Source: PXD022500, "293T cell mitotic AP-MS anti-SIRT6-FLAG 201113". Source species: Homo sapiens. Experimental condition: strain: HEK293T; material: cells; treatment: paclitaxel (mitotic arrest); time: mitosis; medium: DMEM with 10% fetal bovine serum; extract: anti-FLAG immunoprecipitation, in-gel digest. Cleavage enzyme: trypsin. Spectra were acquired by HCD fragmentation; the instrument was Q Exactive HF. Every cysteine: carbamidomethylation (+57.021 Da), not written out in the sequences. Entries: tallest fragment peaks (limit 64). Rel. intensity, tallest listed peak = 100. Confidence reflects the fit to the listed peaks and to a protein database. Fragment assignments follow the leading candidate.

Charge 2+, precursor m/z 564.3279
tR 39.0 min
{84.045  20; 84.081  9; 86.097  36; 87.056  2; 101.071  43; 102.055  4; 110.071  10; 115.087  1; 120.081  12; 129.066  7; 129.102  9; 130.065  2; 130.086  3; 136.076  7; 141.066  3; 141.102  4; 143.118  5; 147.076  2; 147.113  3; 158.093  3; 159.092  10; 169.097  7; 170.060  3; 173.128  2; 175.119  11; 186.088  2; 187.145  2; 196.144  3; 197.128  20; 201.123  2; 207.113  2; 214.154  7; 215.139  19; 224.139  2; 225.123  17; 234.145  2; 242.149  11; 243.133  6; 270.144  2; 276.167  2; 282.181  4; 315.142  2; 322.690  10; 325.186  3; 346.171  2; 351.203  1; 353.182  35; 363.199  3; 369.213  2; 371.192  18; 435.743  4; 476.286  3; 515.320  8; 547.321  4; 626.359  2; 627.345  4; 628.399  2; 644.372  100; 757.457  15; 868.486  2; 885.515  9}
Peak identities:
y1 +R: 175.12
y2 +T: 276.17
y3 +S: 363.20
y4 +L: 476.29
y5 +A: 547.32
y6 +P: 644.37
y6 2+: 322.69
y7 +I: 757.46
y8 +Q: 885.52
b2 +EL: 243.13
b3 +Q: 371.19
y1-NH3: 158.09
y3-NH3: 346.17
y6-H2O: 626.36
y6-NH3: 627.35
y8-NH3: 868.49
b2-H2O: 225.12
b3-H2O: 353.18
a1: 102.06
a2: 215.14
internal-PA-CO: 141.10
internal-PA: 169.10
internal-LS-CO: 173.13
internal-LS: 201.12
internal-LQ-CO: 214.15
internal-LQ: 242.15
internal-IPA: 282.18
internal-PALS: 369.21
immonium E-H2O: 84.05
immonium L/I: 86.10
immonium Q: 101.07
Proposed peptide: ELQIPALSTR - 99%
Chemical formula: C49H86N14O16
Theoretical neutral mass: 1126.6346 Da
Mass error: +5.9 ppm
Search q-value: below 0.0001
Organism: Homo sapiens
Neutral mass: 1126.641 Da
Residues the ladder does not order: E1-L2